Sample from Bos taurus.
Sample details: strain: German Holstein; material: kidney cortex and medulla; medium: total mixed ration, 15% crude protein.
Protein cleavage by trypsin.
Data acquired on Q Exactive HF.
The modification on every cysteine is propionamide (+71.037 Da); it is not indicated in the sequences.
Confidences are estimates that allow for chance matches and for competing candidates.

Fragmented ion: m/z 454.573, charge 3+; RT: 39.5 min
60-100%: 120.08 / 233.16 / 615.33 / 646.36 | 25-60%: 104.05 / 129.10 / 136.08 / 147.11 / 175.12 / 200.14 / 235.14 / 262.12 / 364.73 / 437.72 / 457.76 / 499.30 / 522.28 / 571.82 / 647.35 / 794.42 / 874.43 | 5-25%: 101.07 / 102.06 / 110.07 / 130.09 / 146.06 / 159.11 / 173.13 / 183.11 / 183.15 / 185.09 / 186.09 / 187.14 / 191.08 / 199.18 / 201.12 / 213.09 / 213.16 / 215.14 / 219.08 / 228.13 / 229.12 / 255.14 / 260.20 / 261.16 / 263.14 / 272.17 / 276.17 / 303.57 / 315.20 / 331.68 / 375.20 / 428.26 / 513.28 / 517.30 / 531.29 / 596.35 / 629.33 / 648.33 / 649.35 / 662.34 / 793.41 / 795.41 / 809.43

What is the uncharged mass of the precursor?
Mass (neutral) 1360.697 Da, computed as (m/z − 1.00728) × 3.

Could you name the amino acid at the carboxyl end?
Arginine, i.e. R.

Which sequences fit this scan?
IFNIPDEKETR (good) / MSVEADINGLRR as its M+1 isotope (speculative)
More than one peptide fits the precursor and some of the fragments.

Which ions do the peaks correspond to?
102.06,imm(E)
120.08,imm(F)
175.12,y(1)
233.16,a(2)
261.16,b(2)
276.17,y(2)
331.68,y(5)²⁺
375.20,b(3)
437.72,y(7)²⁺
662.34,y(5)
874.43,y(7)

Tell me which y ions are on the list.
y1, y2, y5 and y7.

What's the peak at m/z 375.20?
The peak at m/z 375.20 is b(3): the first 3 residues (IFN), charge 1+.

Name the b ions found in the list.
b2 and b3.

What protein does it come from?
Ubiquitin carboxyl-terminal hydrolase 15 (USP15, Q2HJE4), residues 168 to 178.